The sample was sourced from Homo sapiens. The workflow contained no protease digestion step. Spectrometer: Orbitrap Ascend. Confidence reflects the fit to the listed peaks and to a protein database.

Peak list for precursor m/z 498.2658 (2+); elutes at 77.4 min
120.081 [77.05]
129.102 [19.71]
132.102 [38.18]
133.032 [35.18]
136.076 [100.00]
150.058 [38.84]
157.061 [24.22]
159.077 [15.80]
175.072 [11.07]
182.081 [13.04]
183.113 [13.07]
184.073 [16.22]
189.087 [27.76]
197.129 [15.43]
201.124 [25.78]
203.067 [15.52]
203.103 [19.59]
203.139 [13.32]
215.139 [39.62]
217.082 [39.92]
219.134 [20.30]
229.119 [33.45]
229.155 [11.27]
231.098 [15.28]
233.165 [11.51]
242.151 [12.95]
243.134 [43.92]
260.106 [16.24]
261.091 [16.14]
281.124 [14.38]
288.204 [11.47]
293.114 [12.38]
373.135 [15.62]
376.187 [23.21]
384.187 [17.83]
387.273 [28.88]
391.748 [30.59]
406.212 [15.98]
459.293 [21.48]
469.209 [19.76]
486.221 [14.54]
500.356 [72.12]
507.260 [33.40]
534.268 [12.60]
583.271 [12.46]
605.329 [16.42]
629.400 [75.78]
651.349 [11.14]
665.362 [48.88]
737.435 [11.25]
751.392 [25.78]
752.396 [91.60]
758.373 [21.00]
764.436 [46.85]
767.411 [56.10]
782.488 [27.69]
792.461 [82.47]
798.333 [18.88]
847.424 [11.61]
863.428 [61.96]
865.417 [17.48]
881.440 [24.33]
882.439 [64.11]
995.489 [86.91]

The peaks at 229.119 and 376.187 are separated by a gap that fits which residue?
Spacing 147.068 -> phenylalanine (F), residue mass 147.068.

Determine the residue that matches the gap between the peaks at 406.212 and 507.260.
The distance between the peaks is 101.048, which fits the residue mass of threonine (T), 101.048.

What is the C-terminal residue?
Methionine, symbol M.

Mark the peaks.
150.058 (y1 +M) | 406.212 (y3 +KQ) | 507.260 (y4 +T) | 767.411 (y6 +FL) | 882.439 (y7 +D) | 229.119 (b2 +ID) | 376.187 (b3 +F) | 260.106 (y2-H2O) | 261.091 (y2-NH3) | 865.417 (y7-NH3) | 201.124 (a2) | 120.081 (imm. F)

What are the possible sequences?
IDFLTKQM
Match probability: 99%
Could also be: none
Another precursor seems to contribute: SDYEIVRL, charge 2, m/z 497.77; its peaks: 132.102 (y1) | 203.067 (b2) | 288.204 (y2) | 387.273 (y3) | 500.356 (y4) | 629.400 (y5) | 792.461 (y6) | 863.428 (b7)